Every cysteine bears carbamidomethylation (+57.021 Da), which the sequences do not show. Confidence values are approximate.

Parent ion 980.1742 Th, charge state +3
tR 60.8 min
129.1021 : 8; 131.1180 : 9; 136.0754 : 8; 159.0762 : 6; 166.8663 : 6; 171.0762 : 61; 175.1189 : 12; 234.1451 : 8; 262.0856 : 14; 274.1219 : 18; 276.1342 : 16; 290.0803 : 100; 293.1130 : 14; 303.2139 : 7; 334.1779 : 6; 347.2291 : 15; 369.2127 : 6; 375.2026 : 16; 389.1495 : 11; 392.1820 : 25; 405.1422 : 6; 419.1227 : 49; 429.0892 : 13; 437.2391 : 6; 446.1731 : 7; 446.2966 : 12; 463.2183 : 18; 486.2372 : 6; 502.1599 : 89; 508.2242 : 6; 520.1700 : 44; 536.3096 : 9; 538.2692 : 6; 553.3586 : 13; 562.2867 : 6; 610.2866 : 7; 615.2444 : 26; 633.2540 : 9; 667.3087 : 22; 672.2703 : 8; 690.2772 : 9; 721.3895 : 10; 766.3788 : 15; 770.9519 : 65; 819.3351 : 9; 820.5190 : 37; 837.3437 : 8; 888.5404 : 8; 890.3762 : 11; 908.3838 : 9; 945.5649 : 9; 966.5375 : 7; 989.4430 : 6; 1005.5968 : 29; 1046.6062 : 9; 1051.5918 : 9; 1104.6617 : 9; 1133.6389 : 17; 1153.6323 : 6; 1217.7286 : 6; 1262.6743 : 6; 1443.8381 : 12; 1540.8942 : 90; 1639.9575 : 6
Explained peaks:
mz,ion
136.08,immonium Y
175.12,y1
262.09,a2
276.13,internal GFA
290.08,b2
293.11,internal YE
303.21,y2
334.18,internal AVY
375.20,internal GFAV
392.18,internal VYE
419.12,b3
437.24,internal PPEL
463.22,internal AVYE
502.16,b4-H2O
520.17,b4
536.31,internal PPELV
553.36,y4
615.24,b5-H2O
633.25,b5
672.27,b6-H2O
690.28,b6
770.95,y14++
819.34,b7-H2O
820.52,y7
837.34,b7
890.38,b8-H2O
908.38,b8
966.54,y17++
989.44,b9-H2O
1005.60,y9
1051.59,y19++
1104.66,y10
1153.63,y21++
1443.84,y13
1540.89,y14
1639.96,y15
Assignment: [+43.0058]-DMETIGFAVYEVPPELVGQPAVHLKR (confidence 99%)
Modifications: carbamylation on the N-terminus; Error: -1.7 ppm; Bond coverage: 17 of 25; Protein: Calpain-1 catalytic subunit (CAPN1, P07384); Protein positions: 437-462; Order taken from the database: D1-M2, Y10-E11, P14-L16, G18-Q19, P20-V22, H23-L24

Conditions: The analysed material came from Homo sapiens. Sample details: clinical group: histologically normal; time: adult; material: platelets; extract: SDS-PAGE gel protein fractionation; method: gel fractionation, LTQ Orbitrap Velos; fraction: 31. Digestion protease: trypsin. Which fragmentation method? HCD.